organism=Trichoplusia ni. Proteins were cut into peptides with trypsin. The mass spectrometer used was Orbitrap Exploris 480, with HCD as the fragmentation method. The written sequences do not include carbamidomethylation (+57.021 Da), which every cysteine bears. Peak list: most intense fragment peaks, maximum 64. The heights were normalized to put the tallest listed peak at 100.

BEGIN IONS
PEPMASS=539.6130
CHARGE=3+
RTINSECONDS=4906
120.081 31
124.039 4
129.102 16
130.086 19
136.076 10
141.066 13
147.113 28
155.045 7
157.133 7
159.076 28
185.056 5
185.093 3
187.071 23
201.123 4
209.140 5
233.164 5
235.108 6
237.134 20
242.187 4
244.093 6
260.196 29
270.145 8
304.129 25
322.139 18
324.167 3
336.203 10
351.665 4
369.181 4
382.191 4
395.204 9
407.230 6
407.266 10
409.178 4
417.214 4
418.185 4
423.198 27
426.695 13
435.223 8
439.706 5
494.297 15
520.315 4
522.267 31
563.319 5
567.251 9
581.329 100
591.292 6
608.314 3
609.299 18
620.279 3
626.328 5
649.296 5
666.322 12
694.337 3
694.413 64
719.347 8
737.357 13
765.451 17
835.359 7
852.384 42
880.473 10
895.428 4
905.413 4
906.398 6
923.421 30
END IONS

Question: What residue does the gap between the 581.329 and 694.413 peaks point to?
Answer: Spacing 113.084 -> leucine or isoleucine (L/I), residue mass 113.084.

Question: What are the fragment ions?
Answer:
y5 581.329
y6 694.413
b8 852.384
Imm-F 120.081
b5 522.267
b9 923.421
y2 260.196
a2 159.076
y1 147.113
b4 423.198
int. SSF-H2O 304.129
b2 187.071
int. VH 237.134
y1-NH3 130.086
int. SSF 322.139
b6 609.299
y7 765.451
y1-H2O 129.102
y4 494.297
b8 2+ 426.695
b7 737.357
int. VHV 336.203
y8 880.473
y3 407.266
a4 395.204
int. LSSF 435.223
b7-H2O 719.347
b8-NH3 835.359
b9-NH3 906.398
b6-H2O 591.292
int. SF 235.108
int. QD 244.093
int. VH-CO 209.140
y5-H2O 563.319
b7 2+ 369.181
b9-H2O 905.413
a9 895.428
y2-H2O 242.187
b8-NH3 2+ 418.185
int. LS 201.123
int. HVS 324.167

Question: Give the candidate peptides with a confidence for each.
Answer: GEVHVSQDALSSFLK
Match probability: 99%

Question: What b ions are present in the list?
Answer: b2, b4, b5, b6, b7, b8 and b9.

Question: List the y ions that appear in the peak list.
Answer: y1, y2, y3, y4, y5, y6, y7 and y8.

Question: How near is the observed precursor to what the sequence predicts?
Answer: The error is -2.1 ppm, given a calculated m/z of 539.6141.

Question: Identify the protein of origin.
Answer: Zinc finger protein chinmo-like isoform X1 (LOC113493138, A0A7E5VES0), residues 107 to 121.